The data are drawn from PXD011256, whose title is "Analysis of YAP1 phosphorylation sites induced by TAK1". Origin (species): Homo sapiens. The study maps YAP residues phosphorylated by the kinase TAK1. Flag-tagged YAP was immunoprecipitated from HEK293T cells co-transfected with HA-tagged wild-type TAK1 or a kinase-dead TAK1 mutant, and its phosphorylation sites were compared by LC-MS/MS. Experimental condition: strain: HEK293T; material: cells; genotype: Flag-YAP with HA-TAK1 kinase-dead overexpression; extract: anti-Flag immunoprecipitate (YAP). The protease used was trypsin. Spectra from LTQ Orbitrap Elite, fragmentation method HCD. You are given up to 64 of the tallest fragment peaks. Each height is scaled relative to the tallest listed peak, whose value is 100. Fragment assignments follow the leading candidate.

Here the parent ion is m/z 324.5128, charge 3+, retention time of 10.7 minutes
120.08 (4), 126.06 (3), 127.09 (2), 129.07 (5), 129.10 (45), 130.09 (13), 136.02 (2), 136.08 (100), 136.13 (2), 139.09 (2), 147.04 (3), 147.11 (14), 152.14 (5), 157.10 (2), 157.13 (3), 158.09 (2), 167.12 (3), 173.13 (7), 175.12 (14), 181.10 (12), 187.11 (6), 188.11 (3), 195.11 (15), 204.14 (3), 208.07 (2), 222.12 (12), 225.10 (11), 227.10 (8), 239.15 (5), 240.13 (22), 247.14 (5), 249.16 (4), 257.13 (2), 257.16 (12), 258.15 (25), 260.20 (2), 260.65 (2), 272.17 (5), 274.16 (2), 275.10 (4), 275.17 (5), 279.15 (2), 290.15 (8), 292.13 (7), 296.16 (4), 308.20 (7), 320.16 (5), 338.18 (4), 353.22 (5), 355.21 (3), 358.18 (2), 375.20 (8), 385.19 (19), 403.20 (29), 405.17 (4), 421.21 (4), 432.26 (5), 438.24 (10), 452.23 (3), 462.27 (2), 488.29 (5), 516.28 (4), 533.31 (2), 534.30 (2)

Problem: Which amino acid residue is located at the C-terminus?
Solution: K, lysine.

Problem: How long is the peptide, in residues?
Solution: Number of residues: 7.

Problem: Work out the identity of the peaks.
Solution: 147.11 is y1 +K; 275.17 is y2 +Q; 438.24 is y3 +Y; 258.15 is b2 +EK; 421.21 is b3 +Y; 129.10 is y1-H2O; 130.09 is y1-NH3; 257.16 is y2-H2O; 533.31 is y4-H2O; 240.13 is b2-H2O; 403.20 is b3-H2O; 516.28 is b4-H2O; 292.13 is internal-YQ; 136.08 is Imm-Y

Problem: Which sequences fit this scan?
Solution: {"EKYLYQK": "95%"}

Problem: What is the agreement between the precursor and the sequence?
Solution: m/z (calc) = 324.5114; error = +4.3 ppm.

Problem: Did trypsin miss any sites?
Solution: The enzyme failed to cut after K2, giving a count of 1.

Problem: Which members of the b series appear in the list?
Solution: b2 and b3.